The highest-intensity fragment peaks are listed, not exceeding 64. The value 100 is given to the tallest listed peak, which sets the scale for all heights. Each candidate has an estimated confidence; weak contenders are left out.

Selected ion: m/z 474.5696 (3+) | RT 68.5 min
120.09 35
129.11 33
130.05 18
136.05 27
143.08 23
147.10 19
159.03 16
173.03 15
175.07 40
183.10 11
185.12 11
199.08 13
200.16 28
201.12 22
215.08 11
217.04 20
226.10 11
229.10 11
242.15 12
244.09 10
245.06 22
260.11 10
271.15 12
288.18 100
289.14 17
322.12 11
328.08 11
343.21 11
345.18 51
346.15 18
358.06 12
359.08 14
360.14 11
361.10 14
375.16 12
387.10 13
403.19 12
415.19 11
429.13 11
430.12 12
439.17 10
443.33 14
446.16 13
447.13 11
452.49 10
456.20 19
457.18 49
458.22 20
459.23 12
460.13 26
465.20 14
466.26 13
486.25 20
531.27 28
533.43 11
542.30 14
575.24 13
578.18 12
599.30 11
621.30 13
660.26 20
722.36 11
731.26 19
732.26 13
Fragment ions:
| m/z | ion |
|---|---|
| 136.05 | imm Y |
| 175.07 | y1 |
| 217.04 | a2 |
| 245.06 | b2 |
| 271.15 | y2-NH3 |
| 288.18 | y2 |
| 358.06 | b3 |
| 446.16 | b8++ |
| 460.13 | y3 |
| 531.27 | y4 |
| 578.18 | b5 |
| 660.26 | y5 |
| 731.26 | y6 |
Putative peptide: DEIYGIAEAD[Carbamidomethyl]LR (prob. 65%); else DEIYGIAE[Carbamidomethyl]ADLR (prob. 5%); else other (prob. 30%)
The peaks do not settle the modification site.

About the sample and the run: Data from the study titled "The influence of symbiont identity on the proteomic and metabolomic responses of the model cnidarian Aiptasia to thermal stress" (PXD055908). Source species: Exaiptasia diaphana. Recorded for this sample: material: host tissue fraction (symbionts removed). The proteins had been digested by trypsin. The instrument in this experiment was Orbitrap Fusion Lumos; ions were fragmented by HCD. Fragment m/z values are accurate only to about 0.5.